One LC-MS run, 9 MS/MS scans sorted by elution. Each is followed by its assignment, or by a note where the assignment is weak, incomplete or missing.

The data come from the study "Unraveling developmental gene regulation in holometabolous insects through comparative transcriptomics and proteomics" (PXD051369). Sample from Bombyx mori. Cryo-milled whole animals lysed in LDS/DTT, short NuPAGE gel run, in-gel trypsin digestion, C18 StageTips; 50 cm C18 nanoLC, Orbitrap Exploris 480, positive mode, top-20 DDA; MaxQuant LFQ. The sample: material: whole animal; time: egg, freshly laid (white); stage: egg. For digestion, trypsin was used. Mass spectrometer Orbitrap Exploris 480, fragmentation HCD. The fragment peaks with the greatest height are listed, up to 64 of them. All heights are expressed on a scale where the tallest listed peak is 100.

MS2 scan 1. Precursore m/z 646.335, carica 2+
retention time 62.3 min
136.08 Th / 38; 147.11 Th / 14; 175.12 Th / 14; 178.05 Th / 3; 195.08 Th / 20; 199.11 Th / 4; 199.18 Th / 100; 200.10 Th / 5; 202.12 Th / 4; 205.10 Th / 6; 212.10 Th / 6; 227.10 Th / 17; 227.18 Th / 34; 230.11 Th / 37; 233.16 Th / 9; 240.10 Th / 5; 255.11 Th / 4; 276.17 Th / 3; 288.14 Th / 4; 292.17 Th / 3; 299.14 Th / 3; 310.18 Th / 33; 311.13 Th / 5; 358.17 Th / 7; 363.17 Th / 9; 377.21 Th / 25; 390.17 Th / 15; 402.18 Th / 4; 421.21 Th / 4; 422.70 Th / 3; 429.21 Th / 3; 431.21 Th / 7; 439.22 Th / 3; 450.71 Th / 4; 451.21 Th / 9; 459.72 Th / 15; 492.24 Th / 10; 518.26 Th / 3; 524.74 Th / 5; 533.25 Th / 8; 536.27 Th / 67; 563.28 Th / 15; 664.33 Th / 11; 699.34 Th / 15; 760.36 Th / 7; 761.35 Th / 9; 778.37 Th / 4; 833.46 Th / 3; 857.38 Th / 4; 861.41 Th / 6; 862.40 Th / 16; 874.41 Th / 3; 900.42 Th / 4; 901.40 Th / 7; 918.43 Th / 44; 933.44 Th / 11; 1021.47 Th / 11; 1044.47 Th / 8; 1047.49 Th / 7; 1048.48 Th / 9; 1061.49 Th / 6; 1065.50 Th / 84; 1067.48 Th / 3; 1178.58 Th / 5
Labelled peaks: 175.12 = y1, 276.17 = y2, 377.21 = y3, 492.24 = y4, 563.28 = y5, 664.33 = y6, 778.37 = y7, 861.41 = y8, 431.21 = y8²⁺, 918.43 = y9, 459.72 = y9²⁺, 1065.50 = y10, 533.25 = y10²⁺, 1178.58 = y11, 227.18 = b2, 760.36 = y7-H2O, 761.35 = y7-NH3, 422.70 = y8-NH3²⁺, 900.42 = y9-H2O, 901.40 = y9-NH3, 450.71 = y9-H2O²⁺, 451.21 = y9-NH3²⁺, 1047.49 = y10-H2O, 1048.48 = y10-NH3, 524.74 = y10-NH3²⁺, 199.18 = a2, 205.10 = int. FG, 255.11 = int. GT(-h2o)N, 288.14 = int. FGT(-h2o), 402.18 = int. FGT(-h2o)N
Top candidate: IIFGT(-h2o)NTADTTR
Probability correct: 90%
Also possible: none in contention
Precursor neutral mass: 1290.655 Da

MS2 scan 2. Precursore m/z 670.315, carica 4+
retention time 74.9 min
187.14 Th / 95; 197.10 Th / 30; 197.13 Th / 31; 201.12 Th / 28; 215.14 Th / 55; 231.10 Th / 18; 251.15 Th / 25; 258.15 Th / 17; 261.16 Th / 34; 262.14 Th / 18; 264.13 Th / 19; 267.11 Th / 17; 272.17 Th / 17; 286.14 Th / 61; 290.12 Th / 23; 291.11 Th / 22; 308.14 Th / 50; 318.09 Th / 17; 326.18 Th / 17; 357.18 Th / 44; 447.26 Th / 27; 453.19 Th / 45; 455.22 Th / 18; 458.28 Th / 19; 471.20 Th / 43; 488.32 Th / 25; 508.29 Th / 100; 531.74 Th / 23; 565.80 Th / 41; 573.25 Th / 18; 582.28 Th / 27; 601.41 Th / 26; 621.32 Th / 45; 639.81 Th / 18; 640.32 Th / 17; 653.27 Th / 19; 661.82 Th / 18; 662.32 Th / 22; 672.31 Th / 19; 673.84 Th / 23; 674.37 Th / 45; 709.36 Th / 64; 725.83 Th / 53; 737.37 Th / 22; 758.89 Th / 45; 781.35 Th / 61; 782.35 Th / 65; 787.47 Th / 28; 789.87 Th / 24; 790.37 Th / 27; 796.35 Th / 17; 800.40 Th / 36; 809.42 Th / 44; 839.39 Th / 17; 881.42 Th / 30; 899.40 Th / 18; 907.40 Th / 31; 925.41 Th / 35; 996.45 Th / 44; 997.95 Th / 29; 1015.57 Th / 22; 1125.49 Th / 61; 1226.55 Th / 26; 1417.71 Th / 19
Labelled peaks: 262.14 = y2, 447.26 = y4, 582.28 = y11²⁺, 639.81 = y12²⁺, 725.83 = y14²⁺, 789.87 = y15²⁺, 839.39 = y16²⁺, 997.95 = y19²⁺, 286.14 = b3, 357.18 = b4, 781.35 = y15-NH3²⁺, 258.15 = a3, 790.37 = y15²⁺ isotope
Top candidate: DGLALTLSN(deam)DVQGDDGRPAYGDGKDK
Probability correct: 85%
Also possible: none in contention
Precursor neutral mass: 2677.231 Da

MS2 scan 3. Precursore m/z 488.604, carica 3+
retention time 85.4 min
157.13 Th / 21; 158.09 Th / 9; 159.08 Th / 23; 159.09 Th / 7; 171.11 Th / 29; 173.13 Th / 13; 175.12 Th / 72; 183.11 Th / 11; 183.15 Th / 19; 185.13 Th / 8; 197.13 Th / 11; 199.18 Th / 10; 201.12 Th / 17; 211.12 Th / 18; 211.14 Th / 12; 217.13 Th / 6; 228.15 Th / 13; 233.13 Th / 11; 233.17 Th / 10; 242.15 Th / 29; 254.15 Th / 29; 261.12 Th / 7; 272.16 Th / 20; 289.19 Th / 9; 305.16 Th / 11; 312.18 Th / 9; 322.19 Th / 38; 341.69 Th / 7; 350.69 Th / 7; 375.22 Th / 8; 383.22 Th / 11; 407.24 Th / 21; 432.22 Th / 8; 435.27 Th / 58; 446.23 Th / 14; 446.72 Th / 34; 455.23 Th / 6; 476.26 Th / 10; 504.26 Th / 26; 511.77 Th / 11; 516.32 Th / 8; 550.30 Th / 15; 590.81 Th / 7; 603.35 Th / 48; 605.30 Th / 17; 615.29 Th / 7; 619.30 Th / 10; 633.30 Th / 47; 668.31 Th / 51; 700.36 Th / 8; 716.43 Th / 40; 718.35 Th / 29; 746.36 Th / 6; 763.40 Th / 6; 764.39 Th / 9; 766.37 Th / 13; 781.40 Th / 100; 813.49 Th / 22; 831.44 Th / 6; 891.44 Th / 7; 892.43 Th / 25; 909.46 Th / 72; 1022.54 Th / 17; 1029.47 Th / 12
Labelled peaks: 175.12 = y1, 312.18 = y2, 383.22 = y3, 668.31 = y6, 781.40 = y7, 909.46 = y8, 455.23 = y8²⁺, 1022.54 = y9, 511.77 = y9²⁺, 590.81 = y11²⁺, 171.11 = b2, 158.09 = y1-NH3, 891.44 = y8-H2O, 892.43 = y8-NH3, 446.23 = y8-H2O²⁺, 446.72 = y8-NH3²⁺, 254.15 = int. ISA-H2O, 272.16 = int. ISA
Top candidate: GLISALQLD(-h2o)TSAHR
Probability correct: 35%
Also possible: GLISALQLDTS(-h2o)AHR [25%]; GLISALQLDT(-h2o)SAHR [25%]
These differ only in where the modification sits.
Precursor neutral mass: 1462.790 Da

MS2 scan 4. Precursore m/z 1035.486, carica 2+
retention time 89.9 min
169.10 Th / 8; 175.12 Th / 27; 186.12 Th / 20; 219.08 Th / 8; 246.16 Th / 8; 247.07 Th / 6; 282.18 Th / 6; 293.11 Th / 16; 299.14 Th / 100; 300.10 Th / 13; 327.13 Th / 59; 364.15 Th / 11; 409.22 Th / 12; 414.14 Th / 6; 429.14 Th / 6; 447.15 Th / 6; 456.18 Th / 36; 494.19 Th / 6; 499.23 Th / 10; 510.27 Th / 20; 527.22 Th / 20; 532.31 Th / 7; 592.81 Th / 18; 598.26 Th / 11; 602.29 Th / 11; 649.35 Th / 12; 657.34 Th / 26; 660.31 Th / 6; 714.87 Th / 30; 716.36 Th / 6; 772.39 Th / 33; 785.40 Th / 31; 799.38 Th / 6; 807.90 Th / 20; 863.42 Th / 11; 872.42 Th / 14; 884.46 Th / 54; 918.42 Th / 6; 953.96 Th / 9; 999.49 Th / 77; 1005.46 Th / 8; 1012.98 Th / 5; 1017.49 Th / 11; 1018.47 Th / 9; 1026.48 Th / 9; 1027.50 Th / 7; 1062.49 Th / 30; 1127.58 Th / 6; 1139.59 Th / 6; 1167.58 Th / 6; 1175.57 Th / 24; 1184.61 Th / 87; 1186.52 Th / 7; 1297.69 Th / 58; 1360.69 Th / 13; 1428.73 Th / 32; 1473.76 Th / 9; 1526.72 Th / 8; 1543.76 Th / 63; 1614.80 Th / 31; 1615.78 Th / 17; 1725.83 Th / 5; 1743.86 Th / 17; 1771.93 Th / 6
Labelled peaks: 175.12 = y1, 246.16 = y2, 409.22 = y3, 510.27 = y4, 657.34 = y5, 785.40 = y6, 884.46 = y7, 999.49 = y8, 1543.76 = y12, 772.39 = y12²⁺, 1614.80 = y13, 807.90 = y13²⁺, 1743.86 = y14, 872.42 = y14²⁺, 953.96 = y15²⁺, 327.13 = b2, 456.18 = b3, 527.22 = b4, 1186.52 = b9, 1167.58 = y9-H2O, 1526.72 = y12-NH3, 799.38 = y13-NH3²⁺, 1725.83 = y14-H2O, 863.42 = y14-H2O²⁺, 299.14 = a2, 1026.48 = p-H2O²⁺, 293.11 = int. YE, 364.15 = int. YEA
Top candidate: YYEANMIK(cm)DVQFTYAR
Probability correct: 60%
Also possible: none in contention
Precursor neutral mass: 2068.957 Da

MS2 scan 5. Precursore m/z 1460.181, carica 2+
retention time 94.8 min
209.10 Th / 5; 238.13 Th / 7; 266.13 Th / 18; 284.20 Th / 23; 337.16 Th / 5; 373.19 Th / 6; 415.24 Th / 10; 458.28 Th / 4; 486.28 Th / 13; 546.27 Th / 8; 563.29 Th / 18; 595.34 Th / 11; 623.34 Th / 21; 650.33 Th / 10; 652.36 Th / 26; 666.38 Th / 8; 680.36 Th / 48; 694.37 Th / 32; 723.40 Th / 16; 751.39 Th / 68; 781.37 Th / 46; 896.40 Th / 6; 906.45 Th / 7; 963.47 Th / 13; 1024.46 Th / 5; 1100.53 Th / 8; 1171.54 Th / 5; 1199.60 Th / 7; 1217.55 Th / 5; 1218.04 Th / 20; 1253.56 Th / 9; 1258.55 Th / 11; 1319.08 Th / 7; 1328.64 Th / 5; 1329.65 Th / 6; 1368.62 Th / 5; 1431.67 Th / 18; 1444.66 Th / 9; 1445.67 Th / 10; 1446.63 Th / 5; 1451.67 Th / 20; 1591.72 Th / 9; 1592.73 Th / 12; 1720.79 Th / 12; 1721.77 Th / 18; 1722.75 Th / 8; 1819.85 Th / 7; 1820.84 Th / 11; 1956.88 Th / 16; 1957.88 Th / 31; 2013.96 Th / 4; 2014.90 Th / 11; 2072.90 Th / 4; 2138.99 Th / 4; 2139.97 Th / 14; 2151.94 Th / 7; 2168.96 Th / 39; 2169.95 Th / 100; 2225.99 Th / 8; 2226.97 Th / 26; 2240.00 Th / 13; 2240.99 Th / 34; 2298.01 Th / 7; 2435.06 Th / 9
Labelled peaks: 563.29 = y4, 650.33 = y5, 781.37 = y6, 896.40 = y7, 1024.46 = y8, 1258.55 = y10, 1444.66 = y12, 1591.72 = y13, 1819.85 = y15, 1956.88 = y16, 2168.96 = y18, 2240.00 = y19, 1217.55 = y20²⁺, 284.20 = b3, 415.24 = b4, 486.28 = b5, 680.36 = b6, 751.39 = b7, 963.47 = b9, 1100.53 = b10, 1199.60 = b11, 1328.64 = b12, 2138.99 = b19, 546.27 = y4-NH3, 2151.94 = y18-NH3, 458.28 = a5, 652.36 = a6, 723.40 = a7, 1451.67 = p-NH3²⁺, 238.13 = int. AH(cam)-CO, 266.13 = int. AH(cam), 337.16 = int. AH(cam)A, 1329.65 = b12 isotope, 1445.67 = y12 isotope, 1592.73 = y13 isotope, 1957.88 = y16 isotope, 2169.95 = y18 isotope
Top candidate: AIVMAH(cam)APDHVEFSVSFQDMSPQYR
Probability correct: 75%
Also possible: none in contention
Precursor neutral mass: 2918.347 Da

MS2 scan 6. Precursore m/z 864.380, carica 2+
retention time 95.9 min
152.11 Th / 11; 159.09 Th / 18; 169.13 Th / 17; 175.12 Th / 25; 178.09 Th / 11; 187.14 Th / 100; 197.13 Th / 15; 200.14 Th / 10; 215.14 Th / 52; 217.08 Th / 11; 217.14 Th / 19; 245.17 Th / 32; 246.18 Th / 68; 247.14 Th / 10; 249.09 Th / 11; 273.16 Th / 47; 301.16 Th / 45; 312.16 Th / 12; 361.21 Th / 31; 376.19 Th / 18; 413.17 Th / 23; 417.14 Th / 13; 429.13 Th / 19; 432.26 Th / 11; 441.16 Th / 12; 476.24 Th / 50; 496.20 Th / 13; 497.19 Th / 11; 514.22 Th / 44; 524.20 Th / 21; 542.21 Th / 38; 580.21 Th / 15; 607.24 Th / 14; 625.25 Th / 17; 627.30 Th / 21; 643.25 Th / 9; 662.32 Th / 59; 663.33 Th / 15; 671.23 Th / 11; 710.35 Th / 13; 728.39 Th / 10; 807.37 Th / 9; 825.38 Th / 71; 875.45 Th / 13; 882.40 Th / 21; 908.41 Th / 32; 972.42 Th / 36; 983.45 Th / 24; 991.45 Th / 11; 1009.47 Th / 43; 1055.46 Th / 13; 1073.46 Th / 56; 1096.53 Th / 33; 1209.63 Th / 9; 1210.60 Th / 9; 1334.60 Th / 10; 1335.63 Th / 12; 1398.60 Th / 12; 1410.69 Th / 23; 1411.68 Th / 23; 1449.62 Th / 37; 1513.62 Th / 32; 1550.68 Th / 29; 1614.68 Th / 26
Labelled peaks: 246.18 = y2, 361.21 = y3, 476.24 = y4, 662.32 = y5, 825.38 = y6, 972.42 = y7, 1073.46 = y8, 1398.60 = y11, 1513.62 = y12, 1614.68 = y13, 215.14 = b2, 542.21 = b5, 807.37 = y6-H2O, 908.41 = y7-CH4SO, 1009.47 = y8-CH4SO, 1055.46 = y8-H2O, 1334.60 = y11-CH4SO, 1449.62 = y12-CH4SO, 197.13 = b2-H2O, 312.16 = b3-H2O, 524.20 = b5-H2O, 187.14 = a2, 514.22 = a5, 217.08 = int. TD, 249.09 = int. TM(ox), 417.14 = int. WDD, 429.13 = int. TDD(-h2o)D, 441.16 = int. DD(-h2o)DL, 497.19 = int. M(ox)YW, 580.21 = int. YWDD, 159.09 = W immonium
Top candidate: ITDD(-h2o)DLTM(ox)YWDDVK
Probability correct: 40%
Also possible: ITDDD(-h2o)LTM(ox)YWDDVK [40%]
These differ only in where the modification sits.
Precursor neutral mass: 1726.745 Da

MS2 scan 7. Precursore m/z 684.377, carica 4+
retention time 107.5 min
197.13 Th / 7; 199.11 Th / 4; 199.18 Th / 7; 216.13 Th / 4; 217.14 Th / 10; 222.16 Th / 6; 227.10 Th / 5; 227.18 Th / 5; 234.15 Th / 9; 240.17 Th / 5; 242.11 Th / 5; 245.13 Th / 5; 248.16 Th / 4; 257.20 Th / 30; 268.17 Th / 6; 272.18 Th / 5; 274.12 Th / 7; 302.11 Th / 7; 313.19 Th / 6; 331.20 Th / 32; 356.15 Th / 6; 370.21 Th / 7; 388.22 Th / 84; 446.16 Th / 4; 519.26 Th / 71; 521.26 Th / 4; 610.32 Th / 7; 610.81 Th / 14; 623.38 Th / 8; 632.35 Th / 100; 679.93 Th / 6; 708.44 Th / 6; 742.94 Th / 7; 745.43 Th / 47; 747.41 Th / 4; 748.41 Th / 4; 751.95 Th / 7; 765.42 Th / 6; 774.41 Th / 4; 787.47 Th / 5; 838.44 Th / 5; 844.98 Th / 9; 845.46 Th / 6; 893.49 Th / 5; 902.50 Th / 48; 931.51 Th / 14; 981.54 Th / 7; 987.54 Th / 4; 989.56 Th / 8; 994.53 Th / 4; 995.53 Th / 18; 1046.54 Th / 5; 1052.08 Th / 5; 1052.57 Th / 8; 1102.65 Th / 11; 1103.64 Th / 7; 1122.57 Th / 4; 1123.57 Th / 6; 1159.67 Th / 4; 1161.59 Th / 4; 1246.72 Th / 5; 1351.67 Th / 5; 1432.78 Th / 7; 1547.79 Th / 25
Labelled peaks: 234.15 = y2, 331.20 = y3, 388.22 = y4, 519.26 = y5, 632.35 = y6, 745.43 = y7, 931.51 = y8, 1046.54 = y9, 257.20 = b2, 623.38 = b11²⁺, 679.93 = b12²⁺, 708.44 = b13²⁺, 751.95 = b14²⁺, 787.47 = b15²⁺, 844.98 = b16²⁺, 902.50 = b17²⁺, 995.53 = b18²⁺, 1052.08 = b19²⁺, 216.13 = y2-H2O, 313.19 = y3-H2O, 370.21 = y4-H2O, 240.17 = b2-NH3, 742.94 = b14-H2O²⁺, 893.49 = b17-H2O²⁺, 197.13 = int. PV, 199.18 = int. LL-CO, 227.18 = int. LL, 242.11 = int. GPS, 268.17 = int. PVA
Top candidate: KKPVALLMH(cam)GLLGSADDWLLMGPSK
Probability correct: 55%
Also possible: KKPVALLM(cam)HGLLGSADDWLLMGPSK [15%]
These differ only in where the modification sits.
Precursor neutral mass: 2733.479 Da

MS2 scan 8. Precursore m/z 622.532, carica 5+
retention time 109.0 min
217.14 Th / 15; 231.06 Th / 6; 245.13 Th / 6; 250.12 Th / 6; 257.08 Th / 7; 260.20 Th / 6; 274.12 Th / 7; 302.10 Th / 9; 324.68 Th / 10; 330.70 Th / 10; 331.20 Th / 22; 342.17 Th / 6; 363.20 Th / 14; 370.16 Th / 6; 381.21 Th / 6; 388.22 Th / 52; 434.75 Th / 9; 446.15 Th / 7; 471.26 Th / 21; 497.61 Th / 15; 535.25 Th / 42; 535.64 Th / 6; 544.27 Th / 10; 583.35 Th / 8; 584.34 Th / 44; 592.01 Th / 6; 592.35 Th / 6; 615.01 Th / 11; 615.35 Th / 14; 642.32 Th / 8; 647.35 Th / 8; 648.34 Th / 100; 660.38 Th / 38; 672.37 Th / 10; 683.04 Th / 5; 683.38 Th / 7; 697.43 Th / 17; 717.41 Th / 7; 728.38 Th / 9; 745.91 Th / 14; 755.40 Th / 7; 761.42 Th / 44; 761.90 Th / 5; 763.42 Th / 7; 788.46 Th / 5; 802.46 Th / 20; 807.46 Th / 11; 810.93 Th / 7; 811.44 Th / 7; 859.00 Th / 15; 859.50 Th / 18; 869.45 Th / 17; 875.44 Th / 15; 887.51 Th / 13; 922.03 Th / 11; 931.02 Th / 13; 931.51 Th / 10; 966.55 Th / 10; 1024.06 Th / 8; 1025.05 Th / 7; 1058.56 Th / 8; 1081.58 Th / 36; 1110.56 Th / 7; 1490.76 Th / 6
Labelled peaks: 331.20 = y3, 388.22 = y4, 535.25 = y5, 648.34 = y6, 324.68 = y6²⁺, 761.42 = y7, 231.06 = b2, 544.27 = b4, 672.37 = b5, 434.75 = b7²⁺, 583.35 = b10²⁺, 717.41 = b12²⁺, 745.91 = b13²⁺, 497.61 = b13³⁺, 802.46 = b14²⁺, 859.00 = b15²⁺, 887.51 = b16²⁺, 592.01 = b16³⁺, 931.02 = b17²⁺, 966.55 = b18²⁺, 1024.06 = b19²⁺, 683.04 = b19³⁺, 1081.58 = b20²⁺, 471.26 = y5-CH4SO, 584.34 = y6-CH4SO, 697.43 = y7-CH4SO, 922.03 = b17-H2O²⁺, 217.14 = int. LM-CO, 245.13 = int. LM, 302.10 = int. ADD, 683.38 = b19³⁺ isotope, 859.50 = b15²⁺ isotope
Top candidate: DDKK(cam)KPVALLMHGLLGSADDWLLM(ox)GPSK
Probability correct: 35%
Also possible: DDK(cam)KKPVALLMHGLLGSADDWLLM(ox)GPSK [35%]
These differ only in where the modification sits.
Precursor neutral mass: 3107.624 Da

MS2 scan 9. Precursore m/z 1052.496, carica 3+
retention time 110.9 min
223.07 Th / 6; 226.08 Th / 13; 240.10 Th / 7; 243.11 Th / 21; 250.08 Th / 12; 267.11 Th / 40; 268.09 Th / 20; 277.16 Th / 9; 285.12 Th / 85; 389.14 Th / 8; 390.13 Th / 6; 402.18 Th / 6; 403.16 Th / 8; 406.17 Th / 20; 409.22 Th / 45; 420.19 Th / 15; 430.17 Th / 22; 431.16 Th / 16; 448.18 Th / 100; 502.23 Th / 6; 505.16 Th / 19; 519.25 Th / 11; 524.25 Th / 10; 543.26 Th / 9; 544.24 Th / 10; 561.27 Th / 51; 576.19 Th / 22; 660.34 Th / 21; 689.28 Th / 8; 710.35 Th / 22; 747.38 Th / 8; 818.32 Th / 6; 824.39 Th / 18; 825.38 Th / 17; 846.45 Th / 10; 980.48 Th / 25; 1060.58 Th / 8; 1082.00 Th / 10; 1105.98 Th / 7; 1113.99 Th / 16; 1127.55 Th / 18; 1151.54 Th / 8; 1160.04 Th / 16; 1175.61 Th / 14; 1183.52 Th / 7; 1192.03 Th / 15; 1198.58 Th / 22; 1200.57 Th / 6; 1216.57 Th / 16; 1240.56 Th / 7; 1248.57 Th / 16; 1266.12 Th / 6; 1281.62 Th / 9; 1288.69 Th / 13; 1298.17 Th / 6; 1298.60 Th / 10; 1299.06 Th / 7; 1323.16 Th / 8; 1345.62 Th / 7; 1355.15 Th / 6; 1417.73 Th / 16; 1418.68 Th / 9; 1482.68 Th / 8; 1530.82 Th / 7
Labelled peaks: 409.22 = y3, 524.25 = y4, 710.35 = y6, 824.39 = y7, 980.48 = y9, 1127.55 = y10, 1198.58 = y11, 1345.62 = y12, 1482.68 = y13, 1113.99 = y20²⁺, 1192.03 = y22²⁺, 1248.57 = y23²⁺, 285.12 = b2, 448.18 = b3, 561.27 = b4, 660.34 = b5, 1281.62 = y12-CH4SO, 1418.68 = y13-CH4SO, 1160.04 = y22-CH4SO²⁺, 1183.52 = y22-NH3²⁺, 1216.57 = y23-CH4SO²⁺, 267.11 = b2-H2O, 268.09 = b2-NH3, 430.17 = b3-H2O, 431.16 = b3-NH3, 543.26 = b4-H2O, 544.24 = b4-NH3, 420.19 = a3, 277.16 = int. YL, 402.18 = int. TNW
Top candidate: (ac)-NQYLVLGVGTNWNGDHM(ox)AFGVNSVDSFR
Probability correct: 65%
Also possible: none in contention
Precursor neutral mass: 3154.466 Da